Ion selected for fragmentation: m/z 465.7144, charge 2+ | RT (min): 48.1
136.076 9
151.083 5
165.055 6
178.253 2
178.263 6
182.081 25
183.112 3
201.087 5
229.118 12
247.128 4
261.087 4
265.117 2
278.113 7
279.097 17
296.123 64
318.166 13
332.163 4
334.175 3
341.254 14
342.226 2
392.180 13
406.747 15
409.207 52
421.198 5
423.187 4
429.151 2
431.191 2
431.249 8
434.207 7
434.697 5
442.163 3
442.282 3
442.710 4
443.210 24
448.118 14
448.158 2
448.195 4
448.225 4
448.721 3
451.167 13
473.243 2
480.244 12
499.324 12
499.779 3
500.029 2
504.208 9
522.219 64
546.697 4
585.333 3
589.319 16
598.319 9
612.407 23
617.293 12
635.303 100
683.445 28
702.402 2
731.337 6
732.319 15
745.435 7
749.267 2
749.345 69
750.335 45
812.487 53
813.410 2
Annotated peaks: 136.076 is imm Y | 182.081 is y1 | 265.117 is b2 | 278.113 is y2-H2O | 279.097 is y2-NH3 | 296.123 is y2 | 392.180 is y3-NH3 | 409.207 is y3 | 480.244 is y4 | 504.208 is b5-H2O | 522.219 is b5 | 617.293 is b6-H2O | 635.303 is b6 | 731.337 is b7-H2O | 732.319 is b7-NH3 | 749.345 is b7 | 750.335 is y7-NH3
Best candidate: YTDAALNY [0.95]
Mods: none; Formula: C42H59N9O15; Organism: Homo sapiens; Precursor neutral mass: 929.414 Da

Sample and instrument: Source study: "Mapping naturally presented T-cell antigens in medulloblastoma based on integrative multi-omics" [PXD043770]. Source organism: Homo sapiens. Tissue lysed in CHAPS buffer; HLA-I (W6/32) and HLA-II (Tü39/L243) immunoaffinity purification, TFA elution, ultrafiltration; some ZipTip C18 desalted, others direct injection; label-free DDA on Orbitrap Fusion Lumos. Sample conditions: material: brain tumor tissue; clinical group: medulloblastoma; extract: HLA class I immunoprecipitation (W6/32). The samples were not digested with a protease. The measurements used Orbitrap Fusion Lumos as the mass spectrometer and CID for fragmentation.